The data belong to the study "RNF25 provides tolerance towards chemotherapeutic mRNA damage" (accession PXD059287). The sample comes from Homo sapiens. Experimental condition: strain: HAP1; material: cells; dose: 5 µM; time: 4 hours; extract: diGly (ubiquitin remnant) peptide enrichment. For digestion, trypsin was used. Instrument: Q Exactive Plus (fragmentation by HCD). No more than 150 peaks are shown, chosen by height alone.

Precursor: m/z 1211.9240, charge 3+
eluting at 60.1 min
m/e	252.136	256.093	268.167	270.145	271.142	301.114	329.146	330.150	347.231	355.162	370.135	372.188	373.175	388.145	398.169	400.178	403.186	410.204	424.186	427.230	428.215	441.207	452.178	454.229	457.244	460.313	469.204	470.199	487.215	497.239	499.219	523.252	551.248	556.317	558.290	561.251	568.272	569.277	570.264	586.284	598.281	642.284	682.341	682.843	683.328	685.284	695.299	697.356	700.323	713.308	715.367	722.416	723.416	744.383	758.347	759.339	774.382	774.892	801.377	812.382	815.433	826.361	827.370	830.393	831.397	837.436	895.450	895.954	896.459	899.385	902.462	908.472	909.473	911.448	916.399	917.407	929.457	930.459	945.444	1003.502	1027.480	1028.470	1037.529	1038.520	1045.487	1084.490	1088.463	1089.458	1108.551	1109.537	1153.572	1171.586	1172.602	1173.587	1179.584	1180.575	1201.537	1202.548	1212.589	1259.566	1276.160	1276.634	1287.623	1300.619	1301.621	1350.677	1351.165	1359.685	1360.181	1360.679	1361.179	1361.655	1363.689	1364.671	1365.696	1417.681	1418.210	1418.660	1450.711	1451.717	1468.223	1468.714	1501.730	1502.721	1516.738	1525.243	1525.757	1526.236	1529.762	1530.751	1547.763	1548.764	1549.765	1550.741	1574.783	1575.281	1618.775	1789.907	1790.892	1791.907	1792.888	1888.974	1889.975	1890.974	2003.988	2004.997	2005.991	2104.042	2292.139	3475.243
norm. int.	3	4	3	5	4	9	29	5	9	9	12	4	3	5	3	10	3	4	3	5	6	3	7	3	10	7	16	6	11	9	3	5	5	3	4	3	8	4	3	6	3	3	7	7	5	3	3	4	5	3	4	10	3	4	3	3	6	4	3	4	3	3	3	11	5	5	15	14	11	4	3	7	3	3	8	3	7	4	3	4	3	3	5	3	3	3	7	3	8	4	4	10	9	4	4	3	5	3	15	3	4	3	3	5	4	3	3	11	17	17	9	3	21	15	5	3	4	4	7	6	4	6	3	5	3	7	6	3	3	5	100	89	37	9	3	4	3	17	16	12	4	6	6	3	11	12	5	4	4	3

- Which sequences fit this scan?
  VNDASVNTDPATSASTVDVK[+114.0429]PSPSAAEADFDIVTK
Match probability: 0.99

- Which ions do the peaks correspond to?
  252.14 int(PAT-H2O), 270.15 int(PAT), 301.11 int(NDA), 329.15 b3, 330.15 b3 isotope, 347.23 y3, 372.19 a4, 373.18 int(DASV), 388.15 int(NDAS), 400.18 b4, 403.19 int(STVD), 427.23 int(K[+114.0429]PS), 428.22 int(PATSA), 457.24 int(DVK[+114.0429]), 460.31 y4, 469.20 b5-H2O, 487.22 b5, 558.29 a6, 568.27 b6-H2O, 569.28 b6-H2O isotope, 586.28 b6, 682.34 y13++, 682.84 y13++ isotope, 700.32 b7, 722.42 y6, 723.42 y6 isotope, 774.38 y15++, 801.38 b8, 837.44 y7, 895.45 y16++, 895.95 y16++ isotope, 896.46 y16++ 2nd isotope, 899.39 b9-NH3, 908.47 y8, 909.47 y8 isotope, 916.40 b9, 917.41 b9 isotope, 1037.53 y9, 1084.49 b11, 1108.55 y10, 1179.58 y11, 1350.68 y26-H2O++, 1359.69 y26++, 1360.18 y26++ isotope, 1360.68 y26++ 2nd isotope, 1361.18 y26++ 3rd isotope, 1363.69 y13, 1450.71 y14, 1451.72 y14 isotope, 1529.76 y15-H2O, 1530.75 y15-NH3, 1547.76 y15, 1548.76 y15 isotope, 1549.77 y15 2nd isotope, 1789.91 y16, 1888.97 y17, 1889.98 y17 isotope, 1890.97 y17 2nd isotope, 2003.99 y18, 2005.00 y18 isotope, 2005.99 y18 2nd isotope

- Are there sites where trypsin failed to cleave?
  No.